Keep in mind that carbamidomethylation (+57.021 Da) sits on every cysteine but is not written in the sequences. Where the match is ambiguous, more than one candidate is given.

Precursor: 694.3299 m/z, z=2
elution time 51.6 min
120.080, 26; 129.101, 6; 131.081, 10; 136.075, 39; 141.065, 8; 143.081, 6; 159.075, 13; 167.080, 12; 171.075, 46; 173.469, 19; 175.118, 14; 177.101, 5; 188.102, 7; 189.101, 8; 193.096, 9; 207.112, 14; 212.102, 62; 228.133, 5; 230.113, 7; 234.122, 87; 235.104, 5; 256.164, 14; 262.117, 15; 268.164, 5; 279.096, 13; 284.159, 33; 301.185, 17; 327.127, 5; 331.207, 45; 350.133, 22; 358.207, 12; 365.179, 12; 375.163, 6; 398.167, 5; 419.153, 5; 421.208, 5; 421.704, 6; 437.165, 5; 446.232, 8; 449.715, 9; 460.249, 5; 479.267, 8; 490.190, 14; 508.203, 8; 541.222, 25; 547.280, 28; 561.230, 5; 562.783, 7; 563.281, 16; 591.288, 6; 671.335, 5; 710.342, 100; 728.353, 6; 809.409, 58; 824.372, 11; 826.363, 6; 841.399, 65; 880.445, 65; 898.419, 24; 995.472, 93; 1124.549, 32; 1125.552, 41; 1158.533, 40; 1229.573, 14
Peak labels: y1 +R = 175.118 | y3 +GV = 331.207 | y4 +D = 446.232 | y5 +T = 547.280 | y6 +Y = 710.342 | y7 +V = 809.409 | y8 +A = 880.445 | y9 +D = 995.472 | y10 +Y = 1158.533 | y11 +A = 1229.573 | b2 +AS = 159.075 | b3 +A = 230.113 | b5 +YD = 508.203 | b2-H2O = 141.065 | b3-H2O = 212.102 | b4-H2O = 375.163 | b5-H2O = 490.190 | b6-H2O = 561.230 | a2 = 131.081 | int(AY-CO) = 207.112 | int(AY) = 235.104 | int(YD) = 279.096 | int(AYD) = 350.133 | int(SAYD) = 437.165 | Y immonium = 136.075
First choice: ASAYDAVYTDGVR
Est. probability: 0.99
Also possible: nothing close
Modified residues: none
Molecular formula: C60H90N16O22
Monoisotopic mass: 1386.6416 Da
Bond coverage: 10 of 12
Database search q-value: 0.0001
Observed mass: 1386.645 Da
Order not shown by the fragments: A1-S2, G11-V12

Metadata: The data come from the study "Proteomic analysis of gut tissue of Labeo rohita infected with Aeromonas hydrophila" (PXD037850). Sample origin: Labeo rohita. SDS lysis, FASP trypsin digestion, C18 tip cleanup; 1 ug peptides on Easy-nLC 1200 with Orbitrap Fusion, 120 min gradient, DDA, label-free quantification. Conditions of this sample: material: intestine tissue; treatment: vehicle (PBS injection); time: 48 hours post infection. Digestion: trypsin. Instrument: Orbitrap Fusion; fragmentation: HCD.